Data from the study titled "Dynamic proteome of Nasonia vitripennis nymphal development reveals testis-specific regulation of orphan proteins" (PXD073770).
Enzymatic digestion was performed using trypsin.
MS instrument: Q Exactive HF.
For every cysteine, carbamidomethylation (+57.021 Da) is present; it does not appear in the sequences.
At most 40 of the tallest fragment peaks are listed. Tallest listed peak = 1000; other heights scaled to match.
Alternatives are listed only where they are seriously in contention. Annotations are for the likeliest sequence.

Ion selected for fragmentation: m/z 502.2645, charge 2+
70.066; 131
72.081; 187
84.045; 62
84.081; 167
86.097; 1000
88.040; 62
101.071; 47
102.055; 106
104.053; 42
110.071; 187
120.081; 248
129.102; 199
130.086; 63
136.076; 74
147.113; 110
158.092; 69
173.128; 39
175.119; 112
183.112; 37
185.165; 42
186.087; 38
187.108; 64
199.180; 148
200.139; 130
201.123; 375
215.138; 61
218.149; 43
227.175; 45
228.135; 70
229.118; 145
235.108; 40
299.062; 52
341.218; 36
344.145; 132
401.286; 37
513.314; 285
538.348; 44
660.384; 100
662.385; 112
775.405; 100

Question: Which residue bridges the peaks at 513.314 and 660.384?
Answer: A difference of 147.070 is observed; it matches phenylalanine (F), residue mass 147.068.

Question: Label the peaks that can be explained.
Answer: 86.097 imm(L/I); 201.123 a2; 513.314 y5; 120.081 imm(F); 229.118 b2; 344.145 b3; 70.066 imm(P); 175.119 y1; 775.405 y7; 660.384 y6; 158.092 y1-NH3; 88.040 a1

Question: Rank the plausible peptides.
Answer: DLDFPALGR
Confidence in the match: very strong

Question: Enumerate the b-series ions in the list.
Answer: b2 and b3.

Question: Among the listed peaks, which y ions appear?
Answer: y1, y5, y6 and y7.

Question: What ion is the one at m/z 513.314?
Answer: m/z 513.314 is y5: the last 5 residues (PALGR), charge 1+.

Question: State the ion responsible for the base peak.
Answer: Peak at m/z 86.097, assigned imm(L/I): the immonium ion of leucine or isoleucine.